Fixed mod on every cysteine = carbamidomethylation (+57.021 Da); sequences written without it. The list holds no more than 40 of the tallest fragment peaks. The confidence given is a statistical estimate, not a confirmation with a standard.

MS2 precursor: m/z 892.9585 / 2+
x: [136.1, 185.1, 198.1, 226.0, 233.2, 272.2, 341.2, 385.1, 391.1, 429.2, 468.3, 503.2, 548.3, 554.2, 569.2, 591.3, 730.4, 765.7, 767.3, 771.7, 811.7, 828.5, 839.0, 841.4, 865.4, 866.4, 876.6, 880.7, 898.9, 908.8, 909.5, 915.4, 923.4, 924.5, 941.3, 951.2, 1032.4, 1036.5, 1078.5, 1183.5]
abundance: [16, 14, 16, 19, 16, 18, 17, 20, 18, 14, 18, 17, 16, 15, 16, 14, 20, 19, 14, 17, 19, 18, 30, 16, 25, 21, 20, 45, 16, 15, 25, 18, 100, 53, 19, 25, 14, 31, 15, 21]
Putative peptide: LMNQDFIGPVNLGNPR, 90%
PTMs: none
Molecular formula: C78H125N23O23S
Error: -0.8 ppm
Explained intensity: 30%
Backbone bonds with an ion: 5 of 15
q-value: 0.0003
Neutral mass: 1783.902 Da
Residues whose order the peaks leave open: L1-D5, P9-N14, P15-R16
Matched peaks:
  272.2 y2
  866.4 y8
  923.4 y9
  1036.5 y10
  1183.5 y11
  341.2 b3-H2O
  924.5 y9 isotope

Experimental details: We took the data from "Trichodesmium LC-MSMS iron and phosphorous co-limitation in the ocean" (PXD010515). The biological material was derived from Trichodesmium erythraeum IMS101. Proteolysis: trypsin. Instrument = Orbitrap Fusion. Fragment masses are of low resolution, good to about 0.5 m/z.